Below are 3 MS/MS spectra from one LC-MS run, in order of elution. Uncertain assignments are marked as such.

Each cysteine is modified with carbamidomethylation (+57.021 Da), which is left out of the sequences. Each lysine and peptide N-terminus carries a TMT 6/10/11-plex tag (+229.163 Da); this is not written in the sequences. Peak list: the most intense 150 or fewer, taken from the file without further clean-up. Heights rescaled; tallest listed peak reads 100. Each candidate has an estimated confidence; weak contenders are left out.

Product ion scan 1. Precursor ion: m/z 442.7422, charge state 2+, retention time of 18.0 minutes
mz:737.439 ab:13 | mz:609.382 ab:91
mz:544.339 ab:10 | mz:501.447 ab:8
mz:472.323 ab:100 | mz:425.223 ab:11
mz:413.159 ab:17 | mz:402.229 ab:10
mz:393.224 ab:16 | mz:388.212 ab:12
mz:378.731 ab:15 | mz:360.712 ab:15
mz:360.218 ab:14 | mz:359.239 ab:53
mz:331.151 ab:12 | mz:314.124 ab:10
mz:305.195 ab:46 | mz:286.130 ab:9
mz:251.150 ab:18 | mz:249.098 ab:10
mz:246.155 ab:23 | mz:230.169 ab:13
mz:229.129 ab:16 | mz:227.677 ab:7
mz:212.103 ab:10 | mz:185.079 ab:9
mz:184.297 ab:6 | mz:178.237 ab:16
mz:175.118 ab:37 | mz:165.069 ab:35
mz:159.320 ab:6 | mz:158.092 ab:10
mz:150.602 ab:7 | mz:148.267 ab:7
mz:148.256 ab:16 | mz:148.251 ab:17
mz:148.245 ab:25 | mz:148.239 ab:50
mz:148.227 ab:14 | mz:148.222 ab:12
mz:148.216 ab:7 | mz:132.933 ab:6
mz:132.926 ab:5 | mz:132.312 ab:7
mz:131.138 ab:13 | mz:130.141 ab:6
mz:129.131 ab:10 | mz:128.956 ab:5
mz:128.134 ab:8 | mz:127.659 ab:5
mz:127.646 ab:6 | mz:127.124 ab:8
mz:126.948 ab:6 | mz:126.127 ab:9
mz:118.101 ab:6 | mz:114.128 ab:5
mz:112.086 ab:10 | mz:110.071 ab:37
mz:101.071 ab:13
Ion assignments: no ion series assigned
Potential peptides: unknown

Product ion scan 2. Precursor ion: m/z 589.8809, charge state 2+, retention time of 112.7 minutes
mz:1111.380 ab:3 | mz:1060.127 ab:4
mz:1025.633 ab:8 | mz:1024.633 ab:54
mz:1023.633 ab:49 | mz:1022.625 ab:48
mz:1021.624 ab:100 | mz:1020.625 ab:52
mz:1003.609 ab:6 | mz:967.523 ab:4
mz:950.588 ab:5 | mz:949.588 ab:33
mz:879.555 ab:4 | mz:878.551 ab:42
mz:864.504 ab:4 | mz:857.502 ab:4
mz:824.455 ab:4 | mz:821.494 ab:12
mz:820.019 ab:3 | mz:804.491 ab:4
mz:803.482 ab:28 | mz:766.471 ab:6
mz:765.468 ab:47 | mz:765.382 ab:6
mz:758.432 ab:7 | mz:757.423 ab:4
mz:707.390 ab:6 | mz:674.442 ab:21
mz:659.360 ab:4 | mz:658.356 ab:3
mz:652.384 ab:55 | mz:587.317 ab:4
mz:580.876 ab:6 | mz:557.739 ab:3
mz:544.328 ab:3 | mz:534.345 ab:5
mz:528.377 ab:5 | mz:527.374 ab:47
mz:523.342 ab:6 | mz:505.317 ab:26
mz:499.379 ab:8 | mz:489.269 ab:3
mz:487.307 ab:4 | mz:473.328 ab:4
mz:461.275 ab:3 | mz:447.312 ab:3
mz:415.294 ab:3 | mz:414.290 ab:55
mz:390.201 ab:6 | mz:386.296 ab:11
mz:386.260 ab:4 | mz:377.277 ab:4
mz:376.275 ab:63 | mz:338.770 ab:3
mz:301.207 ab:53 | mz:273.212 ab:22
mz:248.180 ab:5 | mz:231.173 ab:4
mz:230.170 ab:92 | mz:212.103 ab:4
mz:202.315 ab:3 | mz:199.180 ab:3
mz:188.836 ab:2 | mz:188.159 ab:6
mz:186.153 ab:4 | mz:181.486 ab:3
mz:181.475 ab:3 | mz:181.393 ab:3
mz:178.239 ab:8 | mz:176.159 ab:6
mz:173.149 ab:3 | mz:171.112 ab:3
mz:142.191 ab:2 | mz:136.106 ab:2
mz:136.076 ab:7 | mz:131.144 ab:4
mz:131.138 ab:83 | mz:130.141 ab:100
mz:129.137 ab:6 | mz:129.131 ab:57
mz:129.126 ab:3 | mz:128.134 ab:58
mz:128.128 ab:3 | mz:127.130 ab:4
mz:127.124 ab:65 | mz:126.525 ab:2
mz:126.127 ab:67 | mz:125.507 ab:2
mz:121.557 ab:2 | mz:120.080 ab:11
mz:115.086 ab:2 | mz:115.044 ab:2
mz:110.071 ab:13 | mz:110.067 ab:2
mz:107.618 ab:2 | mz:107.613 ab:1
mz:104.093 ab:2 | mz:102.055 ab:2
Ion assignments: no ion series assigned
Potential peptides: unknown

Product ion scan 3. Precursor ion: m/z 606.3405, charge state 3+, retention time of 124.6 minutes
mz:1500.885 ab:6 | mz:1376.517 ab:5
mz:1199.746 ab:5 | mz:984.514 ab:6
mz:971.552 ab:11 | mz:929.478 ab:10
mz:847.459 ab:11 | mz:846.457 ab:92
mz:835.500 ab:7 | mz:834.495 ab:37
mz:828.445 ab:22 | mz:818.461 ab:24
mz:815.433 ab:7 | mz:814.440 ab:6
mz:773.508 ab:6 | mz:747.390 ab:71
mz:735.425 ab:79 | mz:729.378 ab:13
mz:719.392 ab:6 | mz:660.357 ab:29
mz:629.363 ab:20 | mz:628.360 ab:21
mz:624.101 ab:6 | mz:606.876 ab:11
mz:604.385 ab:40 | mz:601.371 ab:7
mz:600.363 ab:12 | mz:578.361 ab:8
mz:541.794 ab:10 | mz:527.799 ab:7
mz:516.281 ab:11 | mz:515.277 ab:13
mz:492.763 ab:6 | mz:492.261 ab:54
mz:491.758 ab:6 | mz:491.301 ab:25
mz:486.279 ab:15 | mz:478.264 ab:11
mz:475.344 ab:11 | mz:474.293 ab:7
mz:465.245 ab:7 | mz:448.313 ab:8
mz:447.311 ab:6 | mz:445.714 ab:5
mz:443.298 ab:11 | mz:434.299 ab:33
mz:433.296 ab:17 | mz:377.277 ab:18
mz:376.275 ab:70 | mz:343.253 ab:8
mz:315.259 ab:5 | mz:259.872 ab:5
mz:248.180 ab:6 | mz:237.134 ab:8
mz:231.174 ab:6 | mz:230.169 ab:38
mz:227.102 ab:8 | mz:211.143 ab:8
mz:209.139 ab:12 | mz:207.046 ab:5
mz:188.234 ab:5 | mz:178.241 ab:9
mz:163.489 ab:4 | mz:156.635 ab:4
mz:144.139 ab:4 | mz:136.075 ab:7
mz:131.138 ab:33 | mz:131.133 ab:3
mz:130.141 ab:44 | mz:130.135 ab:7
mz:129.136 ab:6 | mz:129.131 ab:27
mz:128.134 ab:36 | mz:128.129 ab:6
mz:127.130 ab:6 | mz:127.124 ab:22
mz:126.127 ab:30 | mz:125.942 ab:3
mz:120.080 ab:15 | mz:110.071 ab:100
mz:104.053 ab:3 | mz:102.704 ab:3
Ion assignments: no ion series assigned
Potential peptides: not identified

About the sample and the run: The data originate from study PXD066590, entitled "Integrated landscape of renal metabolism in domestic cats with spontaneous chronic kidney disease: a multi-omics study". Source organism: Felis catus. The sample: material: kidney cortex. Protease for the digest: trypsin. Source instrument: Orbitrap Fusion Lumos.